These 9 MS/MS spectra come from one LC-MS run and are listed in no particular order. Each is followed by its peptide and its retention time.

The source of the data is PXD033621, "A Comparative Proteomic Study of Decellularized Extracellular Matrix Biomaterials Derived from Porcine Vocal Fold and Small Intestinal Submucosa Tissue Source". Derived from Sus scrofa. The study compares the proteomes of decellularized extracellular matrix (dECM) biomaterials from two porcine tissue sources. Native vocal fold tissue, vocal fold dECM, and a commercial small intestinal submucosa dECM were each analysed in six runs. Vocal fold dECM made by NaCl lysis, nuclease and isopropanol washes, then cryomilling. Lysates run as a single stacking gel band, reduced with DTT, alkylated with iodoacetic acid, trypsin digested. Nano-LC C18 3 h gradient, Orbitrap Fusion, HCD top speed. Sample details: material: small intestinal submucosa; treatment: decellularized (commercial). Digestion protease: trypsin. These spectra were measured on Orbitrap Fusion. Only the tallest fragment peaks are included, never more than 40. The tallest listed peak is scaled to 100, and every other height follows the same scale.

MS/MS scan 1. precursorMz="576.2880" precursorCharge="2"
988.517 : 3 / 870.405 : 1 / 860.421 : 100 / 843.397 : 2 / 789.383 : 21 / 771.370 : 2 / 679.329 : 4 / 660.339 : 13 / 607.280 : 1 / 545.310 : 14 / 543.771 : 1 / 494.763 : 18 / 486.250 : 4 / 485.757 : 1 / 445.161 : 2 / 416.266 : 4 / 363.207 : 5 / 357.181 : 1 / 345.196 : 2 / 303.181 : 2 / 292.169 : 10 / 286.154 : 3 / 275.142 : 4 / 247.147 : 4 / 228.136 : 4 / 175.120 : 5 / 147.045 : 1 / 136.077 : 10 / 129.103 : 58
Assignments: {"175.120": "y1", "303.181": "y2", "416.266": "y3", "545.310": "y4", "660.339": "y5", "789.383": "y6", "860.421": "y7", "988.517": "y8", "494.763": "y8 2+", "292.169": "b2", "363.207": "b3", "607.280": "b5", "286.154": "y2-NH3", "771.370": "y6-H2O", "843.397": "y7-NH3", "485.757": "y8-H2O 2+", "486.250": "y8-NH3 2+", "275.142": "b2-NH3", "345.196": "b3-H2O", "445.161": "internal AEDE", "136.077": "Y immonium"}
Best hit: YKAEDEIQR
ID confidence: 99%
tR = 28.1 min

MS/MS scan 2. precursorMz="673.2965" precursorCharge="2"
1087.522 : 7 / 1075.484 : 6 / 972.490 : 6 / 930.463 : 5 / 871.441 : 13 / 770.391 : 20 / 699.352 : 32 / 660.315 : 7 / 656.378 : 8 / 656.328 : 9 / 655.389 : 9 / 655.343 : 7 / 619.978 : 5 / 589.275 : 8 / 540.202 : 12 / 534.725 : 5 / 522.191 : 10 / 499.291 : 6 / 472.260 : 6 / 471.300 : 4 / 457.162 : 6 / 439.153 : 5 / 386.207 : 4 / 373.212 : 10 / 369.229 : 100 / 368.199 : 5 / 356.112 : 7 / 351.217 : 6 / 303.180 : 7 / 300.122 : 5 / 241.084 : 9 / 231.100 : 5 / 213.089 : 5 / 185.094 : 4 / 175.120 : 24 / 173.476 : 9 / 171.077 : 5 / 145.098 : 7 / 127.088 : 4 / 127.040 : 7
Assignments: {"175.120": "y1", "369.229": "y3", "699.352": "y7", "770.391": "y8", "871.441": "y9", "972.490": "y10", "1087.522": "y11", "351.217": "y3-H2O", "241.084": "b2-H2O", "356.112": "b3-H2O", "457.162": "b4-H2O", "231.100": "a2", "185.094": "internal DP-CO", "213.089": "internal DP"}
Best hit: EEDTTAGTGDPPR
ID confidence: 99%
tR = 26.8 min

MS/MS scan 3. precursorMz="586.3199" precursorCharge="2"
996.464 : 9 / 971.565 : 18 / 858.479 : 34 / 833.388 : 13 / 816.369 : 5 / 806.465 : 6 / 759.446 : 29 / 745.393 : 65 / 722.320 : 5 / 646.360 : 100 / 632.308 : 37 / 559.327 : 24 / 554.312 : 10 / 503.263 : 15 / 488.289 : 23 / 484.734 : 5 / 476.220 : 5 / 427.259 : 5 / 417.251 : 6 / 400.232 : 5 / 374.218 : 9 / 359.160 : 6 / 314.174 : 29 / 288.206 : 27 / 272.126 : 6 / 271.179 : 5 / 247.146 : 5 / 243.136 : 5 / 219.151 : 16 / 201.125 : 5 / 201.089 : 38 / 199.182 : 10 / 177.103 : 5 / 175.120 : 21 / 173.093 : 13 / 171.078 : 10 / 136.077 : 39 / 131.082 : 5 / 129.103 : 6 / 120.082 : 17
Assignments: {"175.120": "y1", "374.218": "y3", "503.263": "y4", "632.308": "y5", "745.393": "y6", "858.479": "y7", "971.565": "y8", "201.089": "b2", "314.174": "b3", "427.259": "b4", "173.093": "a2", "243.136": "internal EL"}
Best hit: AELLLEEAQR
ID confidence: 99%
Apparently also in the isolation window: VFDKDGNGYISAAELR [z=3] - b2 247.146, y2 288.206, y3 417.251, y4 488.289, y5 559.327, y6 646.360, y7 759.446, b8 833.388
tR = 61.5 min

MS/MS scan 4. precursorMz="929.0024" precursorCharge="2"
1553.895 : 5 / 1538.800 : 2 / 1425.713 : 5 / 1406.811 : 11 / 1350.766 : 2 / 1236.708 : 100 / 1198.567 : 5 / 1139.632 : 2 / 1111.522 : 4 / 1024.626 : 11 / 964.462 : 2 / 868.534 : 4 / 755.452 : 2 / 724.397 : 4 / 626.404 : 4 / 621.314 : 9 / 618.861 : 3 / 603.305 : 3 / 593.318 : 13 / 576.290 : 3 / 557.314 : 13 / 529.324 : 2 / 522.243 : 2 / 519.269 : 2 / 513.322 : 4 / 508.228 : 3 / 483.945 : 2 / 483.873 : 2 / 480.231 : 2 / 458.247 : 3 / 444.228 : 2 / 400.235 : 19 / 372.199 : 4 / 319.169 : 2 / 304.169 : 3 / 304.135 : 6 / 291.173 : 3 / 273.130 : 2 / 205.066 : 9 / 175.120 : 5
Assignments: {"175.120": "y1", "400.235": "y3", "513.322": "y4", "626.404": "y5", "755.452": "y6", "868.534": "y7", "1024.626": "y9", "1236.708": "y11", "618.861": "y11 2+", "1406.811": "y13", "1553.895": "y14", "205.066": "b2", "304.135": "b3", "508.228": "b5", "621.314": "b6", "444.228": "b5-CH4SO", "557.314": "b6-CH4SO", "603.305": "b6-H2O", "480.231": "a5", "593.318": "a6", "304.169": "internal VFG"}
Best hit: GM(ox)VFGIPDGVLELIPQR
ID confidence: 99%
tR = 109.5 min

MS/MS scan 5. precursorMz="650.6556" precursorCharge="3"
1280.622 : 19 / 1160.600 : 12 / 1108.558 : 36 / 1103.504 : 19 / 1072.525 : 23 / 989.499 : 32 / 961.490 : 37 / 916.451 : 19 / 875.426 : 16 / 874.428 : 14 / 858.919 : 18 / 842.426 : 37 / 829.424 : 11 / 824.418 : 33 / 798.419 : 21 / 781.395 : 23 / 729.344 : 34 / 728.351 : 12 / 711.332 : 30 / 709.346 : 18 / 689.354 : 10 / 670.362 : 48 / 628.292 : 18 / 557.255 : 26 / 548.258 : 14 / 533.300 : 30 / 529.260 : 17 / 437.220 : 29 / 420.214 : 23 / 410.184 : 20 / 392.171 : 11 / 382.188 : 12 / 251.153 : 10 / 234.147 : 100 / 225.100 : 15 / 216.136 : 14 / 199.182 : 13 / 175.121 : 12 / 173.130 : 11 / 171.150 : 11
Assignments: {"234.147": "y2", "420.214": "y4", "533.300": "y5", "670.362": "y6", "798.419": "y7", "961.490": "y8", "1108.558": "y9", "410.184": "b4", "557.255": "b5", "628.292": "b6", "729.344": "b7", "842.426": "b8", "989.499": "b9", "1280.622": "b11", "709.346": "b12 2+", "858.919": "b15 2+", "216.136": "y2-H2O", "781.395": "y7-NH3", "392.171": "b4-H2O", "711.332": "b7-H2O", "824.418": "b8-H2O", "382.188": "a4", "529.260": "a5", "225.100": "internal SH", "251.153": "internal HL", "437.220": "internal HLAD"}
Best hit: ANSHFATIFYQHLADSK
ID confidence: 99%
tR = 64.6 min

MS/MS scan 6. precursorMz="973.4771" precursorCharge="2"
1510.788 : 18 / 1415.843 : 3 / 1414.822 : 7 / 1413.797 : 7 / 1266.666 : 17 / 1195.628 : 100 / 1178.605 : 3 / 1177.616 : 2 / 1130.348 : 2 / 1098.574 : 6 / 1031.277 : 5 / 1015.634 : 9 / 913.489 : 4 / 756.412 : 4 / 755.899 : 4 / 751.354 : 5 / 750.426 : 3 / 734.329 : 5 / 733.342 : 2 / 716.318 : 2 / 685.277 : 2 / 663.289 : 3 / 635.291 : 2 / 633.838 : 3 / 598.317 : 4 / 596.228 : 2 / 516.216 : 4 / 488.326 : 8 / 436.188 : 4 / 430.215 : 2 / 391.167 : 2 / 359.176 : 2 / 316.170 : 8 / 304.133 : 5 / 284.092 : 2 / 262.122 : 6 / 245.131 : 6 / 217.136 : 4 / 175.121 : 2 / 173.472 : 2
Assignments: {"175.121": "y1", "488.326": "y4", "750.426": "y6", "913.489": "y7", "1098.574": "y9", "1195.628": "y10", "598.317": "y10 2+", "1266.666": "y11", "633.838": "y11 2+", "1510.788": "y13", "755.899": "y13 2+", "436.188": "b4", "751.354": "b7", "1177.616": "y10-H2O", "1178.605": "y10-NH3", "304.133": "b3-H2O", "516.216": "b5-NH3", "663.289": "b6-NH3", "733.342": "b7-H2O", "734.329": "b7-NH3", "217.136": "internal PF-CO", "245.131": "internal PF", "262.122": "internal FN", "316.170": "internal PFA", "359.176": "internal FNP", "430.215": "internal NPFA"}
Best hit: SSFNPFAPGQYFDLSIR
ID confidence: 99%
tR = 105.5 min

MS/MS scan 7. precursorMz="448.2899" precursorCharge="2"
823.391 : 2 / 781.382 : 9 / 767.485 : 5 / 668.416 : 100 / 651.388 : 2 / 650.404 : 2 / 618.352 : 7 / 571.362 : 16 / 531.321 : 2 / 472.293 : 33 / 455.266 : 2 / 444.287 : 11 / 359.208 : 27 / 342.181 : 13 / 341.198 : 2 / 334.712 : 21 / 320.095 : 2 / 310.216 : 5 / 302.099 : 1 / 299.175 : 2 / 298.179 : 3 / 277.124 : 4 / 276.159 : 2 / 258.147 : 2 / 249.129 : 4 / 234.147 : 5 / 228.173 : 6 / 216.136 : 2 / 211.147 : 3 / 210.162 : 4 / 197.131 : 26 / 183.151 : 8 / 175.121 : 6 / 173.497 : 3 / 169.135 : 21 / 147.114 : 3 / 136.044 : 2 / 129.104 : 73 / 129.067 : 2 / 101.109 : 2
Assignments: {"175.121": "y1", "359.208": "y3", "472.293": "y4", "571.362": "y5", "668.416": "y6", "334.712": "y6 2+", "767.485": "y7", "228.173": "b2", "341.198": "y3-H2O", "342.181": "y3-NH3", "455.266": "y4-NH3", "650.404": "y6-H2O", "651.388": "y6-NH3", "210.162": "b2-H2O", "211.147": "b2-NH3", "101.109": "a1", "169.135": "internal VP-CO", "197.131": "internal VP", "298.179": "internal IPS", "310.216": "internal PVI"}
Best hit: KVPVIPSR
ID confidence: 99%
tR = 34.2 min

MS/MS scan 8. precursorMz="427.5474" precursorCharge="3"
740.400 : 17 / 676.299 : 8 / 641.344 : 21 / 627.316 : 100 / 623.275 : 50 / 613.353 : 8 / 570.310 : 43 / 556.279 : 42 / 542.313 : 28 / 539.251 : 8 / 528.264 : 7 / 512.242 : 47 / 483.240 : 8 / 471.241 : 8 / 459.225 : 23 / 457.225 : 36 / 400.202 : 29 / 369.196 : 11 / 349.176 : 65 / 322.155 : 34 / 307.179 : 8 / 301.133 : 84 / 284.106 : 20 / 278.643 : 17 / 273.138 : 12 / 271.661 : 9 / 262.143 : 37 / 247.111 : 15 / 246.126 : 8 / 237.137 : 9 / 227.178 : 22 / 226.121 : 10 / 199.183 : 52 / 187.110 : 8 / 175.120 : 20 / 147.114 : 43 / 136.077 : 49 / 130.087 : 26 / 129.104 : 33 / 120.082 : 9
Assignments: {"147.114": "y1", "262.143": "y2", "349.176": "y3", "512.242": "y4", "301.133": "b2", "400.202": "b3", "457.225": "b4", "570.310": "b5", "641.344": "b6", "129.104": "y1-H2O", "130.087": "y1-NH3", "623.275": "y5-NH3", "273.138": "a2", "542.313": "a5", "613.353": "a6", "237.137": "internal HV", "136.077": "Y immonium"}
Best hit: YHVGLAQYSDK
ID confidence: 99%
tR = 44.3 min

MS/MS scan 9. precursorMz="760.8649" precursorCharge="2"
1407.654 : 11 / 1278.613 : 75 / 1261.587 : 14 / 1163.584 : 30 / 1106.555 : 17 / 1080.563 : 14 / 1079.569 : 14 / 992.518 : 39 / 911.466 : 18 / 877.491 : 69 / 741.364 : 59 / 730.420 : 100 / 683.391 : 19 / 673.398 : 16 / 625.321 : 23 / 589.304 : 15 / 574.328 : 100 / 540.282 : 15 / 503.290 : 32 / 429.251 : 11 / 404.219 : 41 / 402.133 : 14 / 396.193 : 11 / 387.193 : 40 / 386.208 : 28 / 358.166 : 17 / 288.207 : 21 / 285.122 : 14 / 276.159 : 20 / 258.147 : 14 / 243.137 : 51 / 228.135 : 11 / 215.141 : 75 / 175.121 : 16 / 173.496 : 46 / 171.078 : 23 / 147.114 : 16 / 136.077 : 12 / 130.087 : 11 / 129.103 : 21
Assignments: {"147.114": "y1", "276.159": "y2", "404.219": "y3", "503.290": "y4", "574.328": "y5", "673.398": "y6", "730.420": "y7", "877.491": "y8", "992.518": "y9", "1106.555": "y10", "1163.584": "y11", "1278.613": "y12", "1407.654": "y13", "243.137": "b2", "358.166": "b3", "129.103": "y1-H2O", "130.087": "y1-NH3", "258.147": "y2-H2O", "386.208": "y3-H2O", "387.193": "y3-NH3", "1261.587": "y12-NH3", "215.141": "a2", "228.135": "internal VQ", "402.133": "internal DGND"}
Best hit: IEDGNDFGVAVQEK
ID confidence: 99%
tR = 57.9 min